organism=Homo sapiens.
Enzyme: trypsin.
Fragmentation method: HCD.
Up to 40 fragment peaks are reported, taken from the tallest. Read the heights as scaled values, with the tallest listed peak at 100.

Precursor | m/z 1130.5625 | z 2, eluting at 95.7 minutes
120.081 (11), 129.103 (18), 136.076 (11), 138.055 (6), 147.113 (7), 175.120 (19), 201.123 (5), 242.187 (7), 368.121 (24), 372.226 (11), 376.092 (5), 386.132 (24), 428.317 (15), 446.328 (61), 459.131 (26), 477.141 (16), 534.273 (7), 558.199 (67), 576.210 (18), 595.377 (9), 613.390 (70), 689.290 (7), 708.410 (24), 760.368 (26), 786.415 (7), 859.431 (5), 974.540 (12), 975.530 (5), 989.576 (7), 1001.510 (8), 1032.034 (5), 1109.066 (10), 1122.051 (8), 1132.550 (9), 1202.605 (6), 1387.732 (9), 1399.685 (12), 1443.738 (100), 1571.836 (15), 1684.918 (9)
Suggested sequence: (+43.01)-GDC(+57.02)TVLKPTLMAAVPEIMDR
Match probability: 0.99
Elemental formula: C95H162N26O31S3; Theoretical neutral mass: 2259.1061 Da; Precursor error: +1.9 ppm; Matched intensity: 51%; Source protein: Long-chain-fatty-acid--CoA ligase 4 (ACSL4, O60488); Organism: Homo sapiens; Neutral mass: 2259.110 Da; Order not fixed by the main ion series: G1-C3, P8-L10, P15-E16, I17-D19
Fragment ions: 175.120 y1; 201.123 TV internal; 242.187 LK internal; 376.092 b3; 459.131 b4-18; 477.141 b4; 534.273 y4; 558.199 b5-18; 576.210 b5; 689.290 b6; 760.368 y6; 786.415 y14^2+; 859.431 y7; 1001.510 y9; 1122.051 prec-17^2+; 1132.550 y10; 1443.738 y13; 1571.836 y14; 1684.918 y15